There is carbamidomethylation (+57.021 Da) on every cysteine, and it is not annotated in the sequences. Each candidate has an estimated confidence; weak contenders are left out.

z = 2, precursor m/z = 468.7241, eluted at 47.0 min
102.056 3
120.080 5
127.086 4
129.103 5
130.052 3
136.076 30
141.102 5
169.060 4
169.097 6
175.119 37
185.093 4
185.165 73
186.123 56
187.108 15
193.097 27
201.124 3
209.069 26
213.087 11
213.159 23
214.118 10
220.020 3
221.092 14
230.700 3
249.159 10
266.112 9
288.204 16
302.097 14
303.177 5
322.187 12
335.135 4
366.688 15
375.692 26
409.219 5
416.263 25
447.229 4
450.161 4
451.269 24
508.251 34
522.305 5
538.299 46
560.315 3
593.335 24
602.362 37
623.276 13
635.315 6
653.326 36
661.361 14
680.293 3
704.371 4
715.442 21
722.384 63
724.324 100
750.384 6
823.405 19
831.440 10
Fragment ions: [(102.06, "a(1)"), (136.08, "Y immonium"), (169.06, "b(2)-H2O"), (175.12, "y(1)"), (266.11, "b(3)-H2O"), (288.20, "y(2)"), (366.69, "y(6)-H2O²⁺"), (375.69, "y(6)²⁺"), (451.27, "y(3)"), (538.30, "y(4)"), (635.32, "y(5)-H2O"), (653.33, "y(5)"), (750.38, "y(6)")]
Candidate peptides:
1. EGPDSYLR	very strong, 99%
Calculated mass: 935.4349 Da | Precursor mass error: -1.3 ppm | Explained intensity: 26% | Cleavages seen: 6 of 7 | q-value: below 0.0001 | Species: Liquorilactobacillus hordei

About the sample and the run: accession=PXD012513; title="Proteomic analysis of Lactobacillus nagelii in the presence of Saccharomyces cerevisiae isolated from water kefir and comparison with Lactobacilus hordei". The sample: organism: Liquorilactobacillus hordei; strain: TMW 1.1822; material: whole culture cells; treatment: none (single culture); time: 10 hour; medium: water kefir medium. Proteolytic enzyme: trypsin. Run on Q Exactive HF, fragmented with HCD.